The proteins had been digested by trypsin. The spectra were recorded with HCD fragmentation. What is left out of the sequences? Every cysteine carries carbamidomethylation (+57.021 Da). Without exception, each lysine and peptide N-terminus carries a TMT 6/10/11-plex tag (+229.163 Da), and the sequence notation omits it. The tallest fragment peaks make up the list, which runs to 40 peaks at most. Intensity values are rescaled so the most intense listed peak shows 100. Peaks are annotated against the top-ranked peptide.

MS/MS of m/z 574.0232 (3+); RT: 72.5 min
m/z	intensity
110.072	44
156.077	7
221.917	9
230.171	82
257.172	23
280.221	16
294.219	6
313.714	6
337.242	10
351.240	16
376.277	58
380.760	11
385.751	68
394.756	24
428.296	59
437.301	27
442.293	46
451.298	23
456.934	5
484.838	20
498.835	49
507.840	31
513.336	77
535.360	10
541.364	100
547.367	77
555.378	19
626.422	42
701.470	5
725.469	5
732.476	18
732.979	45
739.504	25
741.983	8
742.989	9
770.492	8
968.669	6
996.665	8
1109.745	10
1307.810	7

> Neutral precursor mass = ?
1719.048 Da. Working: subtract the proton mass 1.00728 from the m/z, then multiply by 3.

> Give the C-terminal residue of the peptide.
That is lysine (K).

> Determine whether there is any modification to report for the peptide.
Yes, modified as follows: phosphorylation on S3.

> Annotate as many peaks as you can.
y1 (376.277), y2 (513.336), y2²⁺ (257.172), y3 (626.422), y3²⁺ (313.714), y4 (739.504), b1²⁺ (294.219), b2 (701.470), b2²⁺ (351.240), b3-H3PO4 (770.492), b3-H3PO4²⁺ (385.751), b4-H3PO4²⁺ (442.293), b5-H3PO4 (996.665), b5-H3PO4²⁺ (498.835), b6-H3PO4 (1109.745), b6-H3PO4²⁺ (555.378), precursor-H3PO4³⁺ (541.364), immonium H (110.072), tag ion (230.171)

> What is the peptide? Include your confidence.
KNS[Phospho]ILLHK
Match confidence: 99%

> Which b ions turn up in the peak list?
b1 and b2.